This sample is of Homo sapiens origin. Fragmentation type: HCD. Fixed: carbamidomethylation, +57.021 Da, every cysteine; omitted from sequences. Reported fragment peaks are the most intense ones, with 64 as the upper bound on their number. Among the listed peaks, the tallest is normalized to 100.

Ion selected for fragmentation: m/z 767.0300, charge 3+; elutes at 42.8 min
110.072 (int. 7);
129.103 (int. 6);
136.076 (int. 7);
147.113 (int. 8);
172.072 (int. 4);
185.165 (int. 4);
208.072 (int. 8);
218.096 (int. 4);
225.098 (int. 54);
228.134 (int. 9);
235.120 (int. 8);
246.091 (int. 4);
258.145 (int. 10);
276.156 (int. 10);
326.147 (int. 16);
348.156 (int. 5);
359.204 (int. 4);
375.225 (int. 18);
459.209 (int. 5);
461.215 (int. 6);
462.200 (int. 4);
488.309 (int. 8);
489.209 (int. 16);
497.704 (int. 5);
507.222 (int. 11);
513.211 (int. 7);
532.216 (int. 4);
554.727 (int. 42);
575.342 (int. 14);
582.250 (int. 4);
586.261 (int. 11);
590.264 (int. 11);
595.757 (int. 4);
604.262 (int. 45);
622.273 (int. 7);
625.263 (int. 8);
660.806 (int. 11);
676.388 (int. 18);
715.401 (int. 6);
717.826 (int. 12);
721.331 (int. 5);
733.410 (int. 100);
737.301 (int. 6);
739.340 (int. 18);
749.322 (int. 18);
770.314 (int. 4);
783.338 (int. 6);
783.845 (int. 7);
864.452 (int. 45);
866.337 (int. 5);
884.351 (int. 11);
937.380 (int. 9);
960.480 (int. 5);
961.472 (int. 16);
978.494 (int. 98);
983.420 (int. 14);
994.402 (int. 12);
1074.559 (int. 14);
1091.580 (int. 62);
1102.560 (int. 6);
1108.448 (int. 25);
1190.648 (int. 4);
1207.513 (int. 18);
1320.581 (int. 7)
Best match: SHPHYDEAGNVLNMGTSIVEK via the M+1 peak - 0.90
Calculated monoisotopic mass: 2297.0746 Da; Explained intensity: 79%; Bonds covered: 18 of 20; Protein's organism: Homo sapiens; Order taken from the database: S1-H2, P3-H4
Peak labels: 110.072 Imm-H, 129.103 y1-H2O, 136.076 Imm-Y, 147.113 y1, 172.072 int. GN, 218.096 int. NM-CO, 225.098 b2, 228.134 int. LN, 235.120 int. HP, 246.091 int. NM, 258.145 y2-H2O, 276.156 y2, 375.225 y3, 459.209 b4, 488.309 y4, 497.704 b9^2+, 513.211 int. PHYD, 554.727 b10^2+, 575.342 y5, 604.262 b11^2+, 622.273 b5, 660.806 b12^2+, 676.388 y6, 715.401 y7-H2O, 717.826 b13^2+, 733.410 y7, 737.301 b6, 783.338 b14^2+, 783.845 b14^2+ 13C, 864.452 y8, 866.337 b7, 937.380 b8, 960.480 y9-H2O, 961.472 y9-NH3, 978.494 y9, 994.402 b9, 1074.559 y10-NH3, 1091.580 y10, 1108.448 b10, 1190.648 y11, 1207.513 b11